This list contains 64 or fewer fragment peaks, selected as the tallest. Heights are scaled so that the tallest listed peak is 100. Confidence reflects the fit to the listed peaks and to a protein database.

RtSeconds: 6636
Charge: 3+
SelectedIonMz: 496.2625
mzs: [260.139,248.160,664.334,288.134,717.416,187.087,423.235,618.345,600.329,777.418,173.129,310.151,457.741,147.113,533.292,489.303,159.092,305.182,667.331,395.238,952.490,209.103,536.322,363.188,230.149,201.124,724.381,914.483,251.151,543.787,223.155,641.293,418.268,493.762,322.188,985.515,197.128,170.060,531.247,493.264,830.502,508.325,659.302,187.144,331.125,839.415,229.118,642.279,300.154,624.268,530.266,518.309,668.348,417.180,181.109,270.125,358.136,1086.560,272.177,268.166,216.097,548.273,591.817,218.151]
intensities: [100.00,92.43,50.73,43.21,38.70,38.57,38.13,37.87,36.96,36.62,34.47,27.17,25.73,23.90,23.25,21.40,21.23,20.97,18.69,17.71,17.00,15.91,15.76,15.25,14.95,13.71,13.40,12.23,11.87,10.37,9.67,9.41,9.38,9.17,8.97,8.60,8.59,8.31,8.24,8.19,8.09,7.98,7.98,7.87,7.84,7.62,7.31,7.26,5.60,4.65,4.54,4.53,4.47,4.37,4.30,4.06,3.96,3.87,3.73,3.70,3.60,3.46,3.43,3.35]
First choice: TWLTAHIMGIDTK
Confidence: firm
Taxon: Bdellovibrio bacteriovorus
Neutral mass: 1485.766 Da
Assignments:
147.113  y1
159.092  imm W
181.109  internal AH-28
201.124  internal ID-28
209.103  internal AH
223.155  internal HI-28
229.118  internal ID
230.149  y2-18
248.160  y2
251.151  internal HI
260.139  a2
270.125  b2-18
288.134  b2
310.151  internal TAH
322.188  internal AHI
363.188  y3
417.180  internal MGID
423.235  internal LTAH
457.741  y8^2
493.264  y9^2
493.762  y9^2 iso1
533.292  y5
543.787  y10^2
591.817  y11-17^2
600.329  y11^2
664.334  y6
777.418  y7
914.483  y8
985.515  y9
1086.560  y10

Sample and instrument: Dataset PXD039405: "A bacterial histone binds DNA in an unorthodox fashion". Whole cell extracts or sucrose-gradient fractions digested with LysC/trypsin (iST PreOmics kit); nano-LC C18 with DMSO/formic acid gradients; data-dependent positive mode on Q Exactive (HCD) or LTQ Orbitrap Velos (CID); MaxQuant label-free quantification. Experimental condition: organism: Bdellovibrio bacteriovorus; material: cells; extract: whole cell extract; method: Q Exactive, HCD, 120 min gradient. The proteins underwent trypsin digestion. The experiment used HCD for fragmentation.